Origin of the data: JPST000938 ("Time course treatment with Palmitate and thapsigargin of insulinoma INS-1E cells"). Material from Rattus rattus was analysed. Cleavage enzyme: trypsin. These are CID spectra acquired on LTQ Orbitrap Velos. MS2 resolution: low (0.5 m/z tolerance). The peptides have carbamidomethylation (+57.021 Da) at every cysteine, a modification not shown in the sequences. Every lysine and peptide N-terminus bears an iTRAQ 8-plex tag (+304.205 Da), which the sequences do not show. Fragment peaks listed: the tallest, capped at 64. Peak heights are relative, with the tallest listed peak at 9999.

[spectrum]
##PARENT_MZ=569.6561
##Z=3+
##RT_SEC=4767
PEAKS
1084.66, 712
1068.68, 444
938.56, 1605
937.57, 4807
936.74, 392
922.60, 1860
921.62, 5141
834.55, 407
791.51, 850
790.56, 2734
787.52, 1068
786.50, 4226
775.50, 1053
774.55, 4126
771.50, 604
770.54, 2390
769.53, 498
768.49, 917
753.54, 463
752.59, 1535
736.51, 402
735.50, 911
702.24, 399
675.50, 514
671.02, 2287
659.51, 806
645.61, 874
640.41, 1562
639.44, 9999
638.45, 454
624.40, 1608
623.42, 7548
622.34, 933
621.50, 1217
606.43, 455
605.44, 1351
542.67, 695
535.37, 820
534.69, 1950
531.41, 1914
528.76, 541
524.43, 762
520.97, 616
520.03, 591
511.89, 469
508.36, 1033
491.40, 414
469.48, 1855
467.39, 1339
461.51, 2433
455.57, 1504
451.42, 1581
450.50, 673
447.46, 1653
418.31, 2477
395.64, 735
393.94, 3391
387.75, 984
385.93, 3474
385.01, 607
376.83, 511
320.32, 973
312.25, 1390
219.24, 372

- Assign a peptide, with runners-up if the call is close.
  LLQDM(+15.99)DINRLR, very high, 98%

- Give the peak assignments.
  393.94 y6^2 | 418.31 b1 | 461.51 b5^2 | 467.39 y7^2 | 531.41 b2 | 623.42 b8-H2O^2 | 645.61 y10^2 | 659.51 b3 | 768.49 y6-H2O | 769.53 y6-H2O+i | 774.55 b4 | 775.50 b4+i | 786.50 y6 | 787.52 y6+i | 921.62 b5 | 922.60 b5+i

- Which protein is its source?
  Lipopolysaccharide-responsive and beige-like anchor protein (Lrba, A0A0G2JYR4, Rattus norvegicus), residues 1529 to 1539.